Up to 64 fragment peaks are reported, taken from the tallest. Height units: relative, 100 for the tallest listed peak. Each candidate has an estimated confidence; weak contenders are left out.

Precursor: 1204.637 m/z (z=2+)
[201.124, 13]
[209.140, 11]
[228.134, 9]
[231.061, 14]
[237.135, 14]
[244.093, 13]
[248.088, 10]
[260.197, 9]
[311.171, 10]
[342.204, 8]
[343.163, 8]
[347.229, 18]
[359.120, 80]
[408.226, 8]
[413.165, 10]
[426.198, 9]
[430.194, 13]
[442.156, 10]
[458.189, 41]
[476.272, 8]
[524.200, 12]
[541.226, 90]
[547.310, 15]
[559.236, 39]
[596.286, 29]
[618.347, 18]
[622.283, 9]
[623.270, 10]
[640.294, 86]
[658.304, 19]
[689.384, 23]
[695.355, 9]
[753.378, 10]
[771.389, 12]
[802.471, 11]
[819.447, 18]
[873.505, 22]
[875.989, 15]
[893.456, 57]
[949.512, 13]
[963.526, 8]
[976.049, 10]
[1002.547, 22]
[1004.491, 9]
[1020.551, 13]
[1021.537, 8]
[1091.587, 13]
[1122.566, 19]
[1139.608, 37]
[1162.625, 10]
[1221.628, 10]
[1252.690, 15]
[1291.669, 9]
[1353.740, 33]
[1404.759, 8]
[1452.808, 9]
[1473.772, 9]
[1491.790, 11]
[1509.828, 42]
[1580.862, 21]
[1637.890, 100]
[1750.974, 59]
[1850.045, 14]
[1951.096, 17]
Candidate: DDQVTVIGAGVTLHEALAAAESLK
Reliability: firm
Theoretical neutral mass: 2407.2595 Da
Explained intensity: 74%
Species: Mus musculus
Order not fixed by the main ion series: L23-K24
Annotation: y2 260.20 | y3 347.23 | y4 476.27 | y5 547.31 | y6 618.35 | y7 689.38 | y8 802.47 | y9 873.51 | y10 1002.55 | y11 1139.61 | y12 1252.69 | y13 1353.74 | y14 1452.81 | y15 1509.83 | y16 1580.86 | y17 1637.89 | y17²⁺ 819.45 | y18 1750.97 | y18²⁺ 875.99 | y19 1850.05 | y20 1951.10 | y20²⁺ 976.05 | b2 231.06 | b3 359.12 | b4 458.19 | b5 559.24 | b6 658.30 | b7 771.39 | b5-H2O 541.23 | b6-H2O 640.29 | b7-H2O 753.38 | b14-NH3²⁺ 695.36 | a4 430.19 | int VT 201.12 | int QV 228.13 | int DQ 244.09 | int DQV 343.16

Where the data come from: Material from Mus musculus was analysed. The sample: genotype: wild type. The proteins were cleaved with trypsin. The fragmentation method was HCD.